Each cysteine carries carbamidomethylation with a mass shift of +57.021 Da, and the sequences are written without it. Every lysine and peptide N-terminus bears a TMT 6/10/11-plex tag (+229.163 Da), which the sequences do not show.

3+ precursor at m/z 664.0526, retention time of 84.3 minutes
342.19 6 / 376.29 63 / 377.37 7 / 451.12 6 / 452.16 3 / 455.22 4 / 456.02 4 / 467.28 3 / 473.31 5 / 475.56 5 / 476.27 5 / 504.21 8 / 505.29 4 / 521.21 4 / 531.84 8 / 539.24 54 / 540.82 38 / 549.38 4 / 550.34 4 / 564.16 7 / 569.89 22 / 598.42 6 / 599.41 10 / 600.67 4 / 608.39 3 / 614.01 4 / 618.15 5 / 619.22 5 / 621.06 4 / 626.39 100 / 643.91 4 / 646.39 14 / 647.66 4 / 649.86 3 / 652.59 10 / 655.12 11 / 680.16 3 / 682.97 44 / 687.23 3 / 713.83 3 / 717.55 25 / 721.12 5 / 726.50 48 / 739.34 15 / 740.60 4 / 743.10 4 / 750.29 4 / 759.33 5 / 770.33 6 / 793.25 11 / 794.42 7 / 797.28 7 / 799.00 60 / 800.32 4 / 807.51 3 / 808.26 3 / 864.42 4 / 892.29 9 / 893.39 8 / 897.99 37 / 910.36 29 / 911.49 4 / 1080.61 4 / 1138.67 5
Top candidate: NPNLELPMLLSYK
Confidence: 0.99
Other contenders: nothing close
Molecular formula: C86[13C]8H154N18[15N]2O24S | Theoretical neutral mass: 1989.1375 Da | Share of listed intensity explained: 68% | Bonds covered: 8 of 12 | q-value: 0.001 | Protein: Isoform 3 of Phospholipid-transporting ATPase IG (ATP11C, Q8NB49-3) | Location: 1100-1112 | Precursor neutral mass: 1989.136 Da
Fragment assignments:
  376.29 y1
  377.37 y1+i
  504.21 b7^2
  521.21 y2-18
  531.84 y7-18^2
  539.24 y2
  540.82 y7^2
  569.89 b8^2
  626.39 y3 or b9^2
  682.97 b10^2
  717.55 b11-18^2
  726.50 b11^2
  739.34 y4
  797.28 b5
  799.00 b12-18^2
  892.29 b6-18
  910.36 b6
  911.49 b6+i
  1080.61 y7
  1138.67 b8

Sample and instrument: The sample was prepared from Homo sapiens. Conditions of this sample: material: cells (streptavidin-enriched proximity-labeled proteins); genotype: doxycycline-inducible AT1R-APEX overexpression; extract: biotin-streptavidin enrichment; method: TMT multiplexed labeling, Orbitrap. The protein sample was treated with trypsin for digestion. The peptide ions were fragmented by CID. MS2 resolution: low (0.5 m/z tolerance).